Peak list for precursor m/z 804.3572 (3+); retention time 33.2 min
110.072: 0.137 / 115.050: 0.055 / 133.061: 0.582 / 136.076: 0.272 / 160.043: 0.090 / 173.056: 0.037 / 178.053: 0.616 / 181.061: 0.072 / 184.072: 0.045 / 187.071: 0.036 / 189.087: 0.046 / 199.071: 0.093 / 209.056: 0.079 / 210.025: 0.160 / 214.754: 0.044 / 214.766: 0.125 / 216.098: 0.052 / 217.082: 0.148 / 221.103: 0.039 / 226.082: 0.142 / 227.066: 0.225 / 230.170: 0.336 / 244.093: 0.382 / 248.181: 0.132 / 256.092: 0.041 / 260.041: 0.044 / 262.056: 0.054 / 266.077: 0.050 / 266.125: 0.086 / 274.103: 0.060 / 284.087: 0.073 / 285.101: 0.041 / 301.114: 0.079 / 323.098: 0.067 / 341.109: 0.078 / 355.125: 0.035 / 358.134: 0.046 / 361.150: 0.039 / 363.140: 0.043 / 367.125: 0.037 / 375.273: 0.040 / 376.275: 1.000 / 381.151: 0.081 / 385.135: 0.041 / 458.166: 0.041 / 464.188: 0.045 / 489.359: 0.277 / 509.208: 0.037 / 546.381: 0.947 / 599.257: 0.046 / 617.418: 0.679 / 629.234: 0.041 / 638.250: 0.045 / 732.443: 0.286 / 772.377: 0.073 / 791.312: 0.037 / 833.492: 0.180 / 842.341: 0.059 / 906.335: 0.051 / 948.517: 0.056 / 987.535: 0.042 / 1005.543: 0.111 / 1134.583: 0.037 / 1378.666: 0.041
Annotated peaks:
110.07,immonium H
115.05,internal-GG
136.08,immonium Y
173.06,internal-GD
187.07,internal-EG
189.09,internal-DT-CO
199.07,internal-DT-H2O
216.10,a2
217.08,internal-DT
226.08,b2-H2O
227.07,b2-NH3
230.17,tag ion
244.09,b2
256.09,internal-GDT-H2O
266.13,internal-HQ
274.10,internal-GDT
284.09,b3-NH3
285.10,internal-M(ox)H
301.11,b3
341.11,b4-NH3
358.13,b4
376.28,y1
381.15,internal-HQD
489.36,y2
509.21,internal-HQDQ
546.38,y3
617.42,y4
732.44,y5
833.49,y6
842.34,b8-CH4SO
906.34,b8
948.52,y7
987.54,y8-H2O
1005.54,y8
1134.58,y9
Matches:
1) DQGGYTM(ox)HQDQEGDTDAGLK(tmt) 98%
Bond coverage: 13 of 19 | From protein: Microtubule-associated protein tau (MAPT, P10636) | Protein positions: 25-44 | Residues whose order the peaks leave open: D1-Q2, Y5-H8, Q9-Q11

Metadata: Taxon: Homo sapiens. Recorded for this sample: treatment: in vitro phosphorylation by ZAP70. The peptides come from proteins digested with trypsin.